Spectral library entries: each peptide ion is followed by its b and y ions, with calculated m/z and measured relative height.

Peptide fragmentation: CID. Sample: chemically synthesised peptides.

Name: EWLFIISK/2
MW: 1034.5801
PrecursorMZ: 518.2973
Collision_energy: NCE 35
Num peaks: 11
234.145 28 y2+
316.129 3 b2+
347.229 100 y3+
360.736 5 y6++
429.213 2 b3+
460.313 86 y4+
607.381 47 y5+
689.366 2 b5+
720.465 19 y6+
802.450 2 b6+
889.482 1 b7+

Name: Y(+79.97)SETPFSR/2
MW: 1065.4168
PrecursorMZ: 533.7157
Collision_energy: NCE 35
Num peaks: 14
175.119 2 y1+
262.151 4 y2+
331.069 34 b2+
368.685 1 y6++
409.219 3 y3+
460.112 6 b3+
506.272 100 y4+
561.159 45 b4+
607.320 33 y5+
658.212 1 b5+
736.362 16 y6+
805.280 2 b6+
823.394 3 y7+
892.312 2 b7+

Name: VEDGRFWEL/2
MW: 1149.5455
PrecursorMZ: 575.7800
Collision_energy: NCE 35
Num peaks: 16
229.118 10 b2+
261.145 5 y2+
344.145 3 b3+
445.711 20 b7++
447.224 4 y3+
461.725 3 y7++
510.233 100 b8++
526.246 3 y8++
557.268 25 b5+
594.292 3 y4+
704.336 4 b6+
807.415 5 y6+
890.416 22 b7+
922.442 29 y7+
1019.458 11 b8+
1051.484 2 y8+

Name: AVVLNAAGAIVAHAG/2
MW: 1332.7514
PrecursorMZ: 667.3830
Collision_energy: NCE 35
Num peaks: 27
270.181 18 b3+
284.135 19 y3+
355.172 30 y4+
383.265 12 b4+
454.241 100 y5+
497.308 9 b5+
532.796 12 y12++
567.325 39 y6+
568.345 40 b6+
582.330 25 y13++
594.348 65 b13++
629.867 27 b14++
631.864 2 y14++
638.362 24 y7+
639.382 31 b7+
695.383 87 y8+
696.404 31 b8+
766.421 82 y9+
767.441 48 b9+
837.458 35 y10+
880.525 77 b10+
951.501 63 y11+
979.594 26 b11+
1050.631 18 b12+
1064.585 24 y12+
1163.653 8 y13+
1187.690 1 b13+

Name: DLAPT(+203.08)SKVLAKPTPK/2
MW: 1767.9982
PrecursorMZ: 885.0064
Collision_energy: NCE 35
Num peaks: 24
300.155 2 b3+
345.213 1 y3+
442.266 19 y4+
458.735 6 b7++
570.361 21 y5+
641.398 15 y6+
735.432 100 y12++
754.482 23 y7+
763.427 2 b13++
770.951 38 y13++
788.367 3 b6+
811.954 16 b14++
827.493 45 y14++
853.551 18 y8+
981.646 20 y9+
1015.531 6 b8+
1068.678 9 y10+
1128.615 2 b9+
1199.652 4 b10+
1327.747 14 b11+
1372.805 1 y11+
1469.857 14 y12+
1525.847 6 b13+
1540.895 2 y13+

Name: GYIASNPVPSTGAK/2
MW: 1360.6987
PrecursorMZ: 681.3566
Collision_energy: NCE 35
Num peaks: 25
221.092 2 b2+
275.171 1 y3+
330.190 1 y7++
334.176 7 b3+
376.219 3 y4+
405.213 8 b4+
435.738 2 y9++
463.251 3 y5+
479.254 4 y10++
492.245 8 b5+
514.772 2 y11++
560.304 50 y6+
571.314 35 y12++
606.288 22 b6+
659.372 8 y7+
703.341 1 b7+
756.425 100 y8+
802.409 21 b8+
870.468 19 y9+
899.462 1 b9+
957.500 18 y10+
1028.537 13 y11+
1087.542 2 b11+
1144.563 1 b12+
1215.600 4 b13+

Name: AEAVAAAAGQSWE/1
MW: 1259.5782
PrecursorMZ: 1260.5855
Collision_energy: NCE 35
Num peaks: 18
421.172 2 y3+
442.230 5 b5+
513.267 15 b6+
549.230 2 y4+
584.304 39 b7+
606.252 5 y5+
655.341 64 b8+
677.289 37 y6+
712.362 37 b9+
748.326 39 y7+
819.363 33 y8+
840.421 76 b10+
890.400 34 y9+
927.453 100 b11+
989.469 14 y10+
1060.506 17 y11+
1113.532 96 b12+
1189.548 1 y12+

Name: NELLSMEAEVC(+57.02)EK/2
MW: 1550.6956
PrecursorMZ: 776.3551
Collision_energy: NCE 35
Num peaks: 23
244.093 10 b2+
276.155 2 y2+
357.177 39 b3+
436.186 33 y3+
470.261 21 b4+
535.254 29 y4+
557.293 13 b5+
654.812 6 y11++
664.297 25 y5+
688.333 7 b6+
719.334 3 y12++
735.334 28 y6+
817.376 10 b7+
864.377 35 y7+
888.413 10 b8+
995.417 28 y8+
1017.456 16 b9+
1082.449 100 y9+
1116.524 28 b10+
1195.533 41 y10+
1276.555 5 b11+
1308.617 15 y11+
1405.597 5 b12+